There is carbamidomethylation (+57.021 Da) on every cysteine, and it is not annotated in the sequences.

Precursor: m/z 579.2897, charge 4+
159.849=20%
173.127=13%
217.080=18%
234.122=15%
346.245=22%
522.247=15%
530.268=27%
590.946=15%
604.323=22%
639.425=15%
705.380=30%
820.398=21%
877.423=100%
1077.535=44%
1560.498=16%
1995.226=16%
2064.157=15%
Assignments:
ion	m/z
y3 +AKK	346.245
y5 +EE	604.323
y6 +T	705.380
y7 +D	820.398
y8 +G	877.423
b9	1077.535
b9-H2O^2+	530.268
int SE	217.080
Best hit: KLYHSEAFTVNFGDTEEAKK, probability 90%
Theoretical neutral mass: 2313.1277 Da
Share of listed intensity explained: 67%
Backbone bonds with an ion: 6 of 19
Protein: Alpha-1-antitrypsin (SERPINA1, P01009)
Protein positions: 160-179
Order not shown by the fragments: K1-T9, V10-F12, A18-K20

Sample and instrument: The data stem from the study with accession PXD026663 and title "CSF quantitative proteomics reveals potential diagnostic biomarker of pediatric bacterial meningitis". In terms of species, the sample is from Homo sapiens. Conditions of this sample: material: cerebrospinal fluid. Proteolysis: trypsin. Spectrometer: Q Exactive. Charge deconvolution was applied to those fragments whose charge was readable.